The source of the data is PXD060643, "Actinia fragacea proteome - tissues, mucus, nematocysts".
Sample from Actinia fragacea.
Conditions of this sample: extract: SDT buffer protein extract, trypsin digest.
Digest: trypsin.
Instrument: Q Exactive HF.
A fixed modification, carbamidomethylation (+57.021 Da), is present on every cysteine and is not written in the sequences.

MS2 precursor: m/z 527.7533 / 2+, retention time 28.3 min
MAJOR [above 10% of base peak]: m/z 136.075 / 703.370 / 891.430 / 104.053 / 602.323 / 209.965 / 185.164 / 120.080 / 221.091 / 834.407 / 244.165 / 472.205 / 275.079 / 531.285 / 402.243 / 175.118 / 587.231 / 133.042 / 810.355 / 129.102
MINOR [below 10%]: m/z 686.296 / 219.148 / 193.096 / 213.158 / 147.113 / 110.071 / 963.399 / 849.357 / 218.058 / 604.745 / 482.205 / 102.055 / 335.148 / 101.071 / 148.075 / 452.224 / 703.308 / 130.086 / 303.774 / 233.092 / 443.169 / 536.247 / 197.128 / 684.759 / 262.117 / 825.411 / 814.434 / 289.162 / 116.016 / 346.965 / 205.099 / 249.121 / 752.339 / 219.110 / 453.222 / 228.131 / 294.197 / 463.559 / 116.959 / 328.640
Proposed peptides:
1. YGMTAELNR (prob. 99%)
Chemical formula: C44H71N13O15S | Precursor error: +0.7 ppm | Cleavages seen: 8 of 8 | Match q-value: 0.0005 | Measured neutral mass: 1053.492 Da | Specificity: one end was not made by the enzyme
Marked peaks: 102.055 imm E | 104.053 imm M | 136.075 imm Y | 175.118 y1+ | 193.096 a2+ | 205.099 internal MT-CO | 221.091 b2+ | 228.131 internal LN | 233.092 internal MT | 289.162 y2+ | 402.243 y3+ | 531.285 y4+ | 602.323 y5+ | 703.370 y6+ | 834.407 y7+ | 891.430 y8+